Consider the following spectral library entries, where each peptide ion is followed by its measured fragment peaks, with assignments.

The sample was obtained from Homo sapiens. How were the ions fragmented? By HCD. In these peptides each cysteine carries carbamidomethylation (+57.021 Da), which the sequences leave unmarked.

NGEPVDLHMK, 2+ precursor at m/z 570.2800
110.071 : 14 = Imm-H
120.081 : 37
127.050 : 32
129.102 : 39 = y1-18
130.050 : 10
130.086 : 12 = y1-17
143.118 : 11
144.077 : 34 = a2
147.113 : 44 = y1
155.046 : 151 = b2-17
169.097 : 12
169.134 : 65 = PV-28 internal
172.058 : 14
172.072 : 326 = b2
173.056 : 11
178.061 : 18
185.165 : 21
187.072 : 12 = GE internal
187.108 : 18 = VD-28 internal
196.072 : 12
197.129 : 35 = PV internal
201.124 : 16 = DL-28 internal
215.103 : 37 = VD internal
227.104 : 11 = EP internal
228.134 : 13
229.119 : 15 = DL internal
238.082 : 11
242.078 : 133
243.134 : 43
248.067 : 18
251.150 : 13 = LH internal
256.093 : 14
266.077 : 101
267.062 : 35
269.108 : 21 = HM internal
278.153 : 64 = y2
283.104 : 56 = b3-18
284.088 : 201 = b3-17
301.115 : 565 = b3
312.157 : 42 = PVD internal
324.231 : 10
342.185 : 16
382.191 : 12 = LHM internal
415.211 : 80 = y3
420.225 : 74 = y7(2+)
447.262 : 11
475.748 : 13 = y8-18(2+)
528.297 : 134 = y4
534.309 : 12
561.770 : 13 = precursor-17(2+)
562.301 : 99 = PVDLH internal
568.285 : 15
643.326 : 122 = y5
693.339 : 87 = PVDLHM internal
742.398 : 77 = y6
821.438 : 21 = y7-18
822.444 : 36
839.446 : 1000 = y7
968.510 : 10
1025.509 : 15 = y9
Assignment confidence: secure

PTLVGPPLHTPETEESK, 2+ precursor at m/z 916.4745
120.615 : 41
129.102 : 145 = y1-18
130.086 : 39 = y1-17
131.932 : 41
155.080 : 45 = GP internal
155.578 : 41
171.113 : 60 = a2
181.097 : 505 = b2-18
186.318 : 53
199.108 : 115 = b2
214.342 : 58
219.489 : 51
234.144 : 420 = y2
238.120 : 237
248.882 : 81
294.182 : 707 = b3-18
312.192 : 692 = b3
345.176 : 106 = y3-18
363.187 : 132 = y3
383.266 : 653 = a4
411.260 : 670 = b4
422.274 : 84
423.261 : 93
440.290 : 125 = a5
450.273 : 542 = b5-18
468.282 : 424 = b5
593.279 : 355 = y5
622.909 : 80
682.838 : 431 = y12(2+)
711.350 : 282 = y13(2+)
775.472 : 155 = b8
817.422 : 113 = y15(2+)
819.372 : 986 = y7
865.810 : 95
898.971 : 117
907.476 : 414 = precursor-18(2+)
912.529 : 302 = b9
920.412 : 525 = y8
1013.576 : 595 = b10
1057.486 : 139 = y9
1293.534 : 85
1364.676 : 1000 = y12
1403.642 : 100
1421.706 : 775 = y13
1423.686 : 111
1598.809 : 126 = b15
1707.968 : 91
Assignment confidence: secure

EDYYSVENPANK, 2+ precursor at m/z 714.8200
111.278 : 30
127.225 : 34
136.066 : 60
136.075 : 1000 = Imm-Y
144.755 : 36
147.113 : 63 = y1
150.610 : 39
175.119 : 92
182.182 : 35
199.071 : 45
199.144 : 52
201.124 : 49 = VE-28 internal
227.066 : 198 = b2-18
229.117 : 75 = VE internal
243.132 : 73
245.076 : 463 = b2
248.819 : 39
261.154 : 82 = y2
283.140 : 69 = NPA internal
299.138 : 105
313.021 : 47
314.170 : 118
362.133 : 101
362.416 : 48
390.128 : 58 = b3-18
408.138 : 262 = b3
429.243 : 669 = y4
454.231 : 56
508.592 : 54
543.286 : 79 = y5
622.215 : 86
672.325 : 390 = y6
704.811 : 84
705.317 : 203
771.398 : 236 = y7
841.405 : 64 = y8-17
858.432 : 814 = y8
1021.491 : 323 = y9
1225.551 : 70
Assignment confidence: probable

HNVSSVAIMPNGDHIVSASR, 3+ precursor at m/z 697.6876
110.072 : 465 = Imm-H
129.102 : 102
147.113 : 80
171.113 : 123 = VA internal
175.119 : 125 = y1
185.128 : 86 = AI internal
223.108 : 125
233.128 : 52
235.082 : 86 = b2-17
252.109 : 410 = b2
254.114 : 129
258.145 : 94 = SVA internal
261.123 : 79
262.152 : 146 = y2
294.951 : 101
300.155 : 93
305.992 : 148
333.163 : 75 = b3-18
337.023 : 157
345.176 : 125 = SSVA internal
348.177 : 103 = b7(2+)
351.175 : 93 = b3
384.150 : 96 = PNGD internal
385.220 : 122 = y7(2+)
409.219 : 107
420.221 : 195 = y4
465.671 : 79
504.695 : 116
519.289 : 396 = y5
537.278 : 136
568.281 : 114 = y11-17(2+)
572.291 : 87
576.792 : 955 = y11(2+)
606.294 : 78 = b6-18
619.741 : 855
624.311 : 94 = b6
632.378 : 180 = y6
634.297 : 96 = PNGDHI internal
642.313 : 338 = y12(2+)
665.339 : 321
688.845 : 91
689.344 : 112
692.012 : 116 = precursor-17(3+)
692.686 : 91
695.347 : 437 = b7
699.347 : 121
734.367 : 111 = y14(2+)
769.430 : 299 = y7
778.423 : 177
808.429 : 298 = b8
879.469 : 331
920.475 : 51 = y18(2+)
939.362 : 129
941.475 : 128 = y9
1007.524 : 127
1026.388 : 76
1055.519 : 90 = y10
1094.558 : 122
1135.559 : 110 = y11-17
1141.420 : 87
1152.575 : 1000 = y11
1238.481 : 85
1283.635 : 185
1397.702 : 84
Assignment confidence: secure

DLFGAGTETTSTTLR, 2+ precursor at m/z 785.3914
101.071 : 23 = GA-28 internal
110.071 : 24
120.081 : 803 = Imm-F
129.066 : 26 = GA internal
129.102 : 35
175.119 : 125 = y1
177.102 : 32 = FG-28 internal
186.087 : 23 = GAG internal
201.123 : 666 = a2
205.097 : 210 = FG internal
222.124 : 23
229.118 : 437 = b2
231.097 : 24 = TE internal
233.165 : 33 = LF-28 internal
244.093 : 35
255.134 : 53
261.159 : 22 = LF internal
269.125 : 27
270.108 : 23
276.134 : 91 = FGA internal
286.140 : 21
287.135 : 28 = GAGT internal
288.203 : 36 = y2
318.181 : 27 = LFG internal
320.124 : 29
331.165 : 37
333.155 : 23 = FGAG internal
346.176 : 111
357.176 : 24
376.187 : 91 = b3
389.250 : 38 = y3
391.161 : 58
402.202 : 23
417.215 : 34
433.208 : 137 = b4
459.223 : 22
476.250 : 50 = a5
490.297 : 58 = y4
504.246 : 30 = b5
515.762 : 23
524.767 : 39 = y10-18(2+)
577.330 : 137 = y5
579.791 : 31
588.796 : 50 = y12-18(2+)
662.331 : 43 = y13-18(2+)
671.335 : 24 = y13(2+)
678.378 : 214 = y6
761.415 : 27 = y7-18
779.426 : 459 = y7
890.457 : 49 = y8-18
908.469 : 378 = y8
965.490 : 24
991.500 : 26 = y9-18
1009.516 : 280 = y9
1022.512 : 48
1048.527 : 123 = y10-18
1066.537 : 1000 = y10
1119.563 : 32 = y11-18
1137.573 : 337 = y11
1150.565 : 47
1176.586 : 132 = y12-18
1194.596 : 843 = y12
1323.654 : 25 = y13-18
1341.661 : 151 = y13
Assignment confidence: secure

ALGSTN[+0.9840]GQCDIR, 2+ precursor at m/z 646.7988
101.071 : 23 = Imm-Q
102.055 : 68
110.071 : 26
113.071 : 51
124.733 : 23
129.102 : 185
130.086 : 122
133.043 : 29 = Imm-C(cam)
136.076 : 23
143.082 : 37
145.061 : 59 = GS internal
147.113 : 135
157.134 : 1000 = a2
158.045 : 47
158.092 : 25 = y1-17
166.659 : 31
171.077 : 27 = ST-18 internal
171.113 : 51 = LG internal
173.092 : 27
175.119 : 237 = y1
185.128 : 346 = b2
187.108 : 25
189.086 : 27 = ST internal
199.073 : 27 = TN[+0.9840]-18 internal
204.134 : 23
210.087 : 26
217.082 : 39 = TN[+0.9840] internal
226.080 : 23
228.098 : 71
229.118 : 28 = DI internal
232.140 : 25
240.135 : 63 = LGS-18 internal
242.150 : 95 = b3
254.078 : 51
258.145 : 85 = LGS internal
259.092 : 28
272.087 : 96
276.155 : 51
288.203 : 550 = y2
304.133 : 26
311.172 : 25 = b4-18
343.128 : 23
343.162 : 33
403.229 : 56 = y3
461.141 : 23
473.200 : 39
546.237 : 54 = y4-17
563.261 : 145 = y4
603.310 : 215
629.292 : 54
633.309 : 93
691.317 : 35 = y5
731.306 : 35
748.342 : 551 = y6
782.354 : 33
845.345 : 32
846.346 : 58 = y7-17
863.369 : 417 = y7
906.382 : 23
922.062 : 25
964.415 : 236 = y8
1051.445 : 121 = y9
1090.459 : 43 = y10-18
1108.469 : 618 = y10
Assignment confidence: secure